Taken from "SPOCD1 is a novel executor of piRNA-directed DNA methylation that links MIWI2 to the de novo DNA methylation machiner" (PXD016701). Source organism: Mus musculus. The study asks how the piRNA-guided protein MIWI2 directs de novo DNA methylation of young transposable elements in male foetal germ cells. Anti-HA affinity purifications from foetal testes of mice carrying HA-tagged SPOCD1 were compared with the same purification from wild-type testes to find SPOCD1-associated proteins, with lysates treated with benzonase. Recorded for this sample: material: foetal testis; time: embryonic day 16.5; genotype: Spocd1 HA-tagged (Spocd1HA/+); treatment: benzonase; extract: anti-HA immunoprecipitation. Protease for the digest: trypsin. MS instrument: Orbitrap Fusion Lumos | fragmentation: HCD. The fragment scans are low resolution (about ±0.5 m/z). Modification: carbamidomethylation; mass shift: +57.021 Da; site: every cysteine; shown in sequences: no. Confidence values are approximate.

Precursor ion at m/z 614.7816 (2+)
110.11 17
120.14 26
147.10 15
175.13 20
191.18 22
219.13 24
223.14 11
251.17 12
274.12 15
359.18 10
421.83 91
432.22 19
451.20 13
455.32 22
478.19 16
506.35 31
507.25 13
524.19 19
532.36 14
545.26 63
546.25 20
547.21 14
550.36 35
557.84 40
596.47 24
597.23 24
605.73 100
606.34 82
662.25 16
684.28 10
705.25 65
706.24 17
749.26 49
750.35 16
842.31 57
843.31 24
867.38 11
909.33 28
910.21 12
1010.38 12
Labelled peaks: 175.13 -> y1 | 545.26 -> y4 | 705.25 -> y5 | 842.31 -> y6 | 421.83 -> y6(2+) | 478.19 -> y7(2+) | 550.36 -> y9(2+) | 274.12 -> b3 | 524.19 -> b5 | 684.28 -> b6 | 359.18 -> a4 | 605.73 -> precursor-H2O(2+) | 110.11 -> immonium H | 546.25 -> y4+i | 706.24 -> y5+i | 843.31 -> y6+i
Assignment: ESGIHCPLCR, 99%
PTMs: only the fixed ones
Molecular formula: C49H81N17O16S2
Calculated monoisotopic mass: 1227.5489 Da
Mass error: -0.2 ppm
Explained intensity: 51%
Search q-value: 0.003
Taxon: Mus musculus
Measured neutral mass: 1227.549 Da